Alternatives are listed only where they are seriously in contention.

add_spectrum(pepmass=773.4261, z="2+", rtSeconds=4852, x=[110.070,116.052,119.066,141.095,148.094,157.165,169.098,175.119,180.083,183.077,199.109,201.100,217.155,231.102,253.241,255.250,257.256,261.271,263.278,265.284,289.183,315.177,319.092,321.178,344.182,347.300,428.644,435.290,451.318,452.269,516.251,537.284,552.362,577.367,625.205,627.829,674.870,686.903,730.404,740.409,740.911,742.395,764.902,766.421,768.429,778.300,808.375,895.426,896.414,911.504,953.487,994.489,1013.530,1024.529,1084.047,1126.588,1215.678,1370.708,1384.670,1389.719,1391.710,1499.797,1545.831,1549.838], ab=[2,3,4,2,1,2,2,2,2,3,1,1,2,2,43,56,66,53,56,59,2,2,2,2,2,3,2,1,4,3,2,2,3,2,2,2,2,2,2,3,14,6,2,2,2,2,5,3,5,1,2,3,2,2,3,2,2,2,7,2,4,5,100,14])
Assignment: (+304.21)-DLC(+57.02)DSVTK(+304.21) [0.90]
Mods: a TMTpro tag on the N-terminus, carbamidomethylation on C3 and a TMTpro tag on K8; Elemental formula: C53[13C]14H114N12[15N]4O22S; Monoisotopic mass: 1544.8365 Da; Error: +0.7 ppm; Bonds covered: 6 of 7; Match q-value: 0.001; Neutral mass: 1544.838 Da; Residues whose order the peaks leave open: C3-D4
Identified fragments:
y1: 451.318
y2: 552.362
prec-NH3^2: 764.902
b4: 808.375
b5: 895.426
b6: 994.489
y6: 1013.530
y7: 1126.588
prec: 1545.831

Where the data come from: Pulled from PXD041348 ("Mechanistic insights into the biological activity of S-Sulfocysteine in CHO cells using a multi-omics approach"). The biological source of the sample is Cricetulus griseus. Protein cleavage by trypsin. Instrument: timsTOF Pro.